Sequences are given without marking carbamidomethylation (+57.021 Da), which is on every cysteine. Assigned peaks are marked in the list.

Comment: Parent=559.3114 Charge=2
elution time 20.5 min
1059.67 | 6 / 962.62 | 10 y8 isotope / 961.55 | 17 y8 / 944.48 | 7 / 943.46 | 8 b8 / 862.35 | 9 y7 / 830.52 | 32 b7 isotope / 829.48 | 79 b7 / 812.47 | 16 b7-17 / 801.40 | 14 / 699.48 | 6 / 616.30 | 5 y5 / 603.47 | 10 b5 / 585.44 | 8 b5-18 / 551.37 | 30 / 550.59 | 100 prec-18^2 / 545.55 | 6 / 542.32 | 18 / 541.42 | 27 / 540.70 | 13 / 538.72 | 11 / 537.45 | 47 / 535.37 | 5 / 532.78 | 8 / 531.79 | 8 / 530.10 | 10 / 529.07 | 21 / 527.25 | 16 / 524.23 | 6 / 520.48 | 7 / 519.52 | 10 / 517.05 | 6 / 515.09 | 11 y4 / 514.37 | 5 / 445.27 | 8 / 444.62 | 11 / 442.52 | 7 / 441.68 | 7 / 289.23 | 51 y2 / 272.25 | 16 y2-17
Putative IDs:
#1 RVVFTPENR: 99%
PTMs: none
Formula: C49H80N16O14
Share of listed intensity explained: 54%
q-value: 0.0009
Protein match: Trypanothione synthetase, putative (30M24.395, Q586P2)
Position in protein: 218-226
Observed mass: 1116.608 Da
Order taken from the database: V3-F4, P6-E7

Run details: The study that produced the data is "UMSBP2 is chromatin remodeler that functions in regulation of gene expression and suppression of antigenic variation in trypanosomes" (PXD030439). Derived from Trypanosoma brucei. Experimental condition: material: cell lysate; treatment: affinity pull-down with TbUMSBP2 bait; extract: high-salt eluate, SDS-PAGE gel band, tryptic digest. The proteins underwent trypsin digestion. These are CID spectra acquired on LTQ Orbitrap. Low-resolution MS/MS; allow 0.5 m/z on fragment masses.